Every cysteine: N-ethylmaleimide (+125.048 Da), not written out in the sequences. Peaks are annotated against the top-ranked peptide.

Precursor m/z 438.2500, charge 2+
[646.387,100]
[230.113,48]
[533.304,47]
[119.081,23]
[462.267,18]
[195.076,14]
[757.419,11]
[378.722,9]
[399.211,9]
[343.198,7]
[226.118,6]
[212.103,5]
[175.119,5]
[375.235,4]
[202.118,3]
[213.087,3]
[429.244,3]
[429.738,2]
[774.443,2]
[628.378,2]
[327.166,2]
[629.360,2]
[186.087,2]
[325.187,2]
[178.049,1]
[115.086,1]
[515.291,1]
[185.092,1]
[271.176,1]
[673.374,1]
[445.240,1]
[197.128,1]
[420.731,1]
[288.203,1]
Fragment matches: 646.387: y6, 230.113: b2, 533.304: y5, 462.267: y4, 757.419: y7-NH3, 378.722: y7-H2O²⁺, 343.198: b3, 212.103: b2-H2O, 175.119: y1, 375.235: y3, 202.118: a2, 213.087: b2-NH3, 429.244: parent-H2O²⁺, 429.738: parent-NH3²⁺, 774.443: y7, 628.378: y6-H2O, 629.360: y6-NH3, 325.187: b3-H2O, 515.291: y5-H2O, 271.176: y2-NH3, 445.240: y4-NH3, 288.203: y2
Peptide call: TQLASSLR (prob. 0.99)
Modified residues: none
Chemical formula: C36H66N12O13
Precursor mass error: -2.0 ppm
Bond coverage: 7 of 7
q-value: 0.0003
Observed mass: 874.485 Da

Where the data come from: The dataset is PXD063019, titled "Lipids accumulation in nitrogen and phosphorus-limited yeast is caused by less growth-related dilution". Species listed for the study: Yarrowia lipolytica and Rhodotorula toruloides. For digestion, trypsin was used. Ions fragmented via HCD.